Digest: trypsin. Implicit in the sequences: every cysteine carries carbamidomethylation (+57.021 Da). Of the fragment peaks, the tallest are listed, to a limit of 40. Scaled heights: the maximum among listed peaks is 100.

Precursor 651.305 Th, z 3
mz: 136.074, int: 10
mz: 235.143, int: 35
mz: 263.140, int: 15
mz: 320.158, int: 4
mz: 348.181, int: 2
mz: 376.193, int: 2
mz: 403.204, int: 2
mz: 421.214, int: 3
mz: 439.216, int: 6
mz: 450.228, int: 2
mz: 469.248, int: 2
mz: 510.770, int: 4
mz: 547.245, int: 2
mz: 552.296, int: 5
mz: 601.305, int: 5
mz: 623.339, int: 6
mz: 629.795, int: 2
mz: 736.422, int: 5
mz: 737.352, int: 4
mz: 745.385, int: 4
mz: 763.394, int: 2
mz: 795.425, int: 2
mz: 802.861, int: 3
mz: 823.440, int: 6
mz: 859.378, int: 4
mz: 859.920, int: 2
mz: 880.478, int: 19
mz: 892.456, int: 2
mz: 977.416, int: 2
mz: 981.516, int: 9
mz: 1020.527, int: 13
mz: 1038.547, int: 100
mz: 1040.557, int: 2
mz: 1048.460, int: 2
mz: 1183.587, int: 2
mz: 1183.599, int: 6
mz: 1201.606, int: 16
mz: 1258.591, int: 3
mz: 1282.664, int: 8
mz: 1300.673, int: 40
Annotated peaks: 136.07 (Y immonium), 348.18 (b3), 629.80 (y11²⁺), 737.35 (b13²⁺), 802.86 (y14²⁺), 859.38 (y15²⁺), 977.42 (y8), 1048.46 (y9), 1258.59 (y11)
Top hit: AYLMSQPLAYHTPDCGK (prob. 90%)
Elemental formula: C86H130N22O26S2 | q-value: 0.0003 | Residues the ladder does not order: A1-Y2, M4-Q6, P7-L8, Y10-P13, D14-K17